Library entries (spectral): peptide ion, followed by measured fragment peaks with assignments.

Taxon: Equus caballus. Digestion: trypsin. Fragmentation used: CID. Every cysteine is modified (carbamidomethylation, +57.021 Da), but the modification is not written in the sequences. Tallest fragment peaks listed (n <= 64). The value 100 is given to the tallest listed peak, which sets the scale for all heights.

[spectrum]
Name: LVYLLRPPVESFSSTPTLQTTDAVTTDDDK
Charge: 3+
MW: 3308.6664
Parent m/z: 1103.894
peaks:
1621.756 [100] <y15+i>
758.492 [97] <b6>
810.882 [91] <y15²⁺>
1620.753 [73] <y15>
1181.514 [65] <y11>
694.289 [64] <y6>
593.243 [64] <y5>
914.427 [56]
793.365 [53] <y7>
492.195 [53] <y4>
1080.462 [53] <y10>
213.163 [47] <b2>
1092.555 [45]
489.303 [42] <b4>
1689.918 [40] <b15>
376.221 [40] <b3>
836.459 [38] <b15-H2O²⁺>
120.079 [36] <immonium F>
776.930 [35]
121.084 [34]
1089.377 [33]
1670.467 [33]
1065.589 [31]
738.891 [29]
185.164 [29] <a2>
1057.499 [29]
751.428 [29] <b13²⁺>
933.487 [29]
979.418 [29] <y9>
845.960 [29]
1588.875 [29] <b14>
645.350 [28]
1309.577 [27] <y12>
794.934 [27] <b14²⁺>
1308.698 [27] <b24²⁺>
331.617 [26]
1097.897 [26] <precursor-H2O³⁺>
801.867 [26] <y15-H2O²⁺>
814.471 [26]
935.994 [25] <b17-NH3²⁺>
785.924 [25] <b14-H2O²⁺>
718.384 [24]
667.318 [24]
887.402 [24]
1097.477 [23]
212.100 [23]
937.014 [23]
666.358 [22]
1276.582 [22] <y24²⁺>
1001.564 [22]
1008.798 [22]
181.095 [21]
217.097 [21]
1277.109 [21]
1091.887 [21]
964.303 [20]
1355.631 [20]
1274.517 [20]
1107.124 [20]
1334.643 [20]
861.402 [19] <y16²⁺>
90.368 [19]
1393.894 [19]
634.368 [19] <b11²⁺>
Probability correct: 99%